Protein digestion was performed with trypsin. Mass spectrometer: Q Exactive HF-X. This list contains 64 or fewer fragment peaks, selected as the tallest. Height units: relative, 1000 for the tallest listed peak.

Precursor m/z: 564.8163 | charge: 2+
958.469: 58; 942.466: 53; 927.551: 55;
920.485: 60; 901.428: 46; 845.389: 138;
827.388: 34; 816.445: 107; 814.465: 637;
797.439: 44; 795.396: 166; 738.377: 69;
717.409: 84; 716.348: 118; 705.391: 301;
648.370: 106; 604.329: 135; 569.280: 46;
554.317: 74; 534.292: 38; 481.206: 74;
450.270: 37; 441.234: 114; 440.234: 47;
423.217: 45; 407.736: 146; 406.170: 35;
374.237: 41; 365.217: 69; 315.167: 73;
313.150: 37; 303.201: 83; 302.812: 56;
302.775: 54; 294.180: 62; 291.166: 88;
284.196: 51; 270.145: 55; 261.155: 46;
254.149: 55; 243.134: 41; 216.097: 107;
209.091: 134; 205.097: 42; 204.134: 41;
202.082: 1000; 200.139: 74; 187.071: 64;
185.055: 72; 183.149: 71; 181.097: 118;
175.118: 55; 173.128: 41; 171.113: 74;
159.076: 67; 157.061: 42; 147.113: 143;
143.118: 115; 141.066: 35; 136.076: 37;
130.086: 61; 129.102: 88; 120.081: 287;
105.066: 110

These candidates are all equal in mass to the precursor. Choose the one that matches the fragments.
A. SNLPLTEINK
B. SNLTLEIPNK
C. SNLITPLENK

Answer: A
Tally of matched b and y ions: 10 for A, 7 for B and 7 for C.

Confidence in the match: very high
What each peak is: 202.082: b2, 814.465: y7, 407.736: y7(2+), 147.113: y1, 604.329: y5, 441.234: PLTE internal, 129.102: y1-H2O, 717.409: y6, 554.317: PLTEI internal, 315.167: b3, 185.055: b2-NH3, 130.086: y1-NH3, 927.551: y8, 261.155: y2, 797.439: y7-NH3, 374.237: y3